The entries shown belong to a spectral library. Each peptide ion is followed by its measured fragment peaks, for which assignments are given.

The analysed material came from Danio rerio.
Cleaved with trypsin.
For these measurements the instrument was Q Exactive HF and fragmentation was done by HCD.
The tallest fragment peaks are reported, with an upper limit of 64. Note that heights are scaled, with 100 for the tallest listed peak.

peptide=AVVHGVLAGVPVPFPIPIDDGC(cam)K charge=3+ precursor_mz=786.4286
120.081:10.4 [imm(F)]
129.103:4.5 [y1-H2O]
136.076:2.8
147.113:4.0 [y1]
169.134:20.3 [int. VP-CO]
170.060:3.4
171.113:3.1 [b2]
183.150:25.0 [int. PI-CO]
187.087:3.0
197.129:13.0 [int. VP]
211.145:16.7 [int. PI]
217.134:42.5 [int. PF-CO]
245.129:30.9 [int. PF]
301.444:3.2
342.181:7.6 [int. PFP]
364.164:8.2 [y3]
402.681:14.0 [y7++]
402.741:5.1 [b9++]
407.239:6.1 [b4]
409.041:5.0
427.270:3.7
438.275:4.2
452.273:6.9 [b10++]
455.268:6.8 [int. PFPI]
464.264:7.3 [b5]
479.193:7.2 [y4]
500.803:7.3 [b11++]
507.750:9.3 [y9++]
535.329:3.5
536.317:3.3
563.333:16.3 [b6]
568.810:4.5
581.286:5.5 [y10++]
594.216:7.7 [y5]
629.810:9.9 [y11++]
634.370:3.3
648.411:3.2
676.414:14.8 [b7]
700.393:4.1
733.431:2.8
747.454:18.2 [b8]
804.353:91.3 [y7]
804.480:35.8 [b9]
806.340:6.4
810.448:4.1
875.553:14.6
901.518:3.2
903.544:100.0 [b10]
917.437:5.9 [y8]
938.508:4.1 [y18-H2O++]
944.456:5.1
996.501:3.5 [y9-H2O]
1000.600:5.5 [b11]
1014.495:78.3 [y9]
1039.554:3.5
1071.665:3.3 [a12]
1099.666:32.8 [b12]
1136.605:5.0
1158.611:3.1
1161.558:9.0 [y10]
1258.620:52.8 [y11]
1343.772:3.1 [b14]
1387.630:3.3
1454.719:4.0 [y13]
Probability: 99%